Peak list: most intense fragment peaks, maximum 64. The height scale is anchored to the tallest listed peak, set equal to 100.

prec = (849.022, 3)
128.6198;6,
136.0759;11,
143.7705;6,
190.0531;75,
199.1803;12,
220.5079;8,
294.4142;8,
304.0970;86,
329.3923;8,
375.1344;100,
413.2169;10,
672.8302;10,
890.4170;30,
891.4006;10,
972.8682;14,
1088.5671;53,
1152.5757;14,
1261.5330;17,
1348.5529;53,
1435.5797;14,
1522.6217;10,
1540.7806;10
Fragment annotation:
| m/z | ion |
|---|---|
| 413.22 | y3 +HEK |
| 1261.53 | y11 |
| 1348.55 | y12 +S |
| 1435.58 | y13 +S |
| 1522.62 | y14 +S |
| 972.87 | y18++ |
| 190.05 | b1 +(+42.01)-M(+15.99) |
| 304.10 | b2 +N |
| 375.13 | b3 +A |
| 136.08 | Imm-Y |
Top hit: (+42.01)-M(+15.99)NALLDYGSSSSGSEEESTEHEK
Match confidence: 0.90
Matched intensity: 69%
Cleavages seen: 9 of 22
Taxon: Trichoplusia ni
Stretches of unproven order: D6-S9, G13-E20, H21-K23

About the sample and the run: Organisms in this study: Spodoptera frugiperda and Trichoplusia ni. Recorded for this sample: strain: High Five; material: cells; extract: tryptic peptides, high pH reversed-phase prefractionated; method: MaxQuant Andromeda peak list, HCD FTMS. Digestion protease: trypsin. Note that fragments of known charge are reported as if singly charged.